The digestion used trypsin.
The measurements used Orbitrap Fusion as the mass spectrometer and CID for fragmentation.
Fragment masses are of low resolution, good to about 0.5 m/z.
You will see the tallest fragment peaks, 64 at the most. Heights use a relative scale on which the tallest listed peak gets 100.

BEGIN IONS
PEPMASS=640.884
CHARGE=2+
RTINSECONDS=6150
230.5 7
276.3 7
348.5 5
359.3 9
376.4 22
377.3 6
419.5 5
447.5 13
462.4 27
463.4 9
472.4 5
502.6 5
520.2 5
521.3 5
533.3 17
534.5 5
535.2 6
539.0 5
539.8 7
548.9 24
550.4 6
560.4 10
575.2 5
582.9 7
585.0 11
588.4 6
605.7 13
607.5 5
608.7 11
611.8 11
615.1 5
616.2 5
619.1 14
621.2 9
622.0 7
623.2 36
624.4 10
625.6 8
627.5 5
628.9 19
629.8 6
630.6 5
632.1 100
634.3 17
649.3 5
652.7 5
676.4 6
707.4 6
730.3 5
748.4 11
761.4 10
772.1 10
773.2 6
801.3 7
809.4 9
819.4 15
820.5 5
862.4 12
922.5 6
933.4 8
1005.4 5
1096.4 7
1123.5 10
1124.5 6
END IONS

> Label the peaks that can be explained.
[(359.3, "b1"), (376.4, "y1"), (377.3, "y1 isotope"), (447.5, "y2"), (472.4, "b2"), (588.4, "y4-NH3"), (605.7, "y4"), (632.1, "precursor-H2O++"), (676.4, "b4"), (809.4, "y6")]

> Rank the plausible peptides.
(+229.16)-ELGFGTAK(+229.16)
Reliability: 98%

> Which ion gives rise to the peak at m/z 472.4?
Identity of m/z 472.4: b2 - the first 2 residues (EL), charge 1+.

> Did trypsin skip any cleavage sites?
Count: 0.

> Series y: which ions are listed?
y1, y2, y4 and y6.

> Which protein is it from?
Lysyl oxidase homolog 2 (Loxl2, P58022), residues 369 to 376.